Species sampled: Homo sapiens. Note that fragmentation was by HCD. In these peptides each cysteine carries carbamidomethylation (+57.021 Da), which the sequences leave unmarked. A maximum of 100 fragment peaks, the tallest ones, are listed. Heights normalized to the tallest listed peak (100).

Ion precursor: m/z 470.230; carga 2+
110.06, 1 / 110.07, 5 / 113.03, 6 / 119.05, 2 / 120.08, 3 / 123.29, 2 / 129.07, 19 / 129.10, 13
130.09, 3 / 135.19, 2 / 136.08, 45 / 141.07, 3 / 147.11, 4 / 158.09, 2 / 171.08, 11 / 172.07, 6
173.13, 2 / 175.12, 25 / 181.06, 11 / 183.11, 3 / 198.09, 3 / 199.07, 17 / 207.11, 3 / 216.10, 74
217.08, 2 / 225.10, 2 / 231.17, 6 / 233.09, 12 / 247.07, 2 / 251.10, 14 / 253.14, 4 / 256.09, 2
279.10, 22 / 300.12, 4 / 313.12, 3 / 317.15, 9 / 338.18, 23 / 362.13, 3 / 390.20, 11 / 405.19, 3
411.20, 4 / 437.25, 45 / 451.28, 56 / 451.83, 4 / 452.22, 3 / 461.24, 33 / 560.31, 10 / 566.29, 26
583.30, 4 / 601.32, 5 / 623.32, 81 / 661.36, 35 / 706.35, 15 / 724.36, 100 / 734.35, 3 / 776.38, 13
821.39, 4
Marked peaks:
175.12	y1 +R
338.18	y2 +Y
437.25	y3 +V
566.29	y4 +E
623.32	y5 +G
724.36	y6 +T
216.10	b2 +TN
317.15	b3 +T
158.09	y1-NH3
706.35	y6-H2O
411.20	y7-NH3++
198.09	b2-H2O
199.07	b2-NH3
300.12	b3-NH3
136.08	imm Y
Ranking:
#1 TNTGEVYR (0.99)
Modified residues: none; Formula: C39H62N12O15; Monoisotopic mass: 938.4458 Da; Matched intensity: 57%; Bonds covered: 6 of 7; Source protein: Small nuclear ribonucleoprotein Sm D3 (SNRPD3, P62318); Organism: Homo sapiens; Neutral mass: 938.445 Da; Stretches of unproven order: T1-N2